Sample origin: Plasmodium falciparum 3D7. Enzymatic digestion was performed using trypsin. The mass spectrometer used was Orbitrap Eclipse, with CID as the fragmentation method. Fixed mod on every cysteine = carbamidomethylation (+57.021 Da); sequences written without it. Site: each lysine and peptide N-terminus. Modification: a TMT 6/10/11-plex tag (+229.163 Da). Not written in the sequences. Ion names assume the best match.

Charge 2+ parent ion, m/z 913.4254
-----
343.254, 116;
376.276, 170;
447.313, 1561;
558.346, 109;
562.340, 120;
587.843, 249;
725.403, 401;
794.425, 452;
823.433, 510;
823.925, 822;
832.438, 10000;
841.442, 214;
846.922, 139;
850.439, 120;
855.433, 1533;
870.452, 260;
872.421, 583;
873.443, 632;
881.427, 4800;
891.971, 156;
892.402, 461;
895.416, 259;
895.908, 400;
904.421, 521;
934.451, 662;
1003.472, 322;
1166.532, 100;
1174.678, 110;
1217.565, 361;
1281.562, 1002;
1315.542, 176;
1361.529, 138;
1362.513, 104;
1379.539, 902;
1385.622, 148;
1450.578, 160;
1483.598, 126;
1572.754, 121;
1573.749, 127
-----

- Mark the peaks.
  376.28 is y1 +K, 447.31 is y2 +A, 562.34 is y3 +D, 725.40 is y4 +Y, 892.40 is y5 +S(+79.97), 1483.60 is y10, 343.25 is b1 +L, 558.35 is b3 +TN, 934.45 is b6 +M(+15.99)ND, 1379.54 is b9 +S(+79.97)YD, 1450.58 is b10 +A, 794.43 is y5-H3PO4, 1385.62 is y10-H3PO4, 870.45 is b6-CH4SO, 1003.47 is b7-H3PO4, 1166.53 is b8-H3PO4, 1281.56 is b9-H3PO4, 1315.54 is b9-CH4SO, 1361.53 is b9-H2O, 1362.51 is b9-NH3, 881.43 is precursor-CH4SO^2+, 904.42 is precursor-H2O^2+

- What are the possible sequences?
  LTNM(+15.99)NDS(+79.97)YDAK (0.99)

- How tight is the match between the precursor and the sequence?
  The expected m/z is 913.4258, making the error -0.5 ppm.

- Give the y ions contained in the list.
  y1, y2, y3, y4, y5 and y10.

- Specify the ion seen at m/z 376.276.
  The ion observed at m/z 376.276 is y1. It represents the last residue (K), charge 1+.